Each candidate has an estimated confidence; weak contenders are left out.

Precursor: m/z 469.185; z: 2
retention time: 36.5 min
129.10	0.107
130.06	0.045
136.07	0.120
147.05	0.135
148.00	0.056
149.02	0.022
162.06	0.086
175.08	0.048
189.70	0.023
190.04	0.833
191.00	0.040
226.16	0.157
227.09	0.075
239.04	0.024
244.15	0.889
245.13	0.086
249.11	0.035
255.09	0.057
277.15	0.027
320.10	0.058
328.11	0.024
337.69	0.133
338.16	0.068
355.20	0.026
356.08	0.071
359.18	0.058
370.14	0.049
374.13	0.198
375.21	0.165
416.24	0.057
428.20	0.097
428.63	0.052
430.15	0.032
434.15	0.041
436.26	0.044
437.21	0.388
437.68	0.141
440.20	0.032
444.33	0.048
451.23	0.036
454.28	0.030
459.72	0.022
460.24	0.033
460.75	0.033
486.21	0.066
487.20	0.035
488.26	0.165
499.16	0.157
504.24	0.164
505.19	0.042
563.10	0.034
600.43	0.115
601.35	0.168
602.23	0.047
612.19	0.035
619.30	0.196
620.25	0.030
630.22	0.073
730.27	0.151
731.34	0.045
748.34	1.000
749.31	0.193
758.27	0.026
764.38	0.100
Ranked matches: {"(ac)-M(ox)EDEMPK": 0.99}
PTMs: acetylation on the N-terminus and oxidation on M1 | Formula: C37H60N8O16S2 | Bonds covered: 6 of 6 | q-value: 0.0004 | Taxon: Homo sapiens | Precursor neutral mass: 936.355 Da
Assignments:
129.10 y1-H2O
147.05 y1
162.06 a1
190.04 b1
226.16 y2-H2O
244.15 y2
375.21 y3
434.15 b3
486.21 y4-H2O
504.24 y4
505.19 y4+i
563.10 b4
601.35 y5-H2O
619.30 y5
620.25 y5+i
730.27 y6-H2O
748.34 y6
749.31 y6+i

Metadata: Species sampled: Homo sapiens. Peptides were produced with trypsin as the protease. Mass spectrometer Orbitrap Fusion Lumos, fragmentation HCD. Low-resolution MS/MS; allow 0.5 m/z on fragment masses.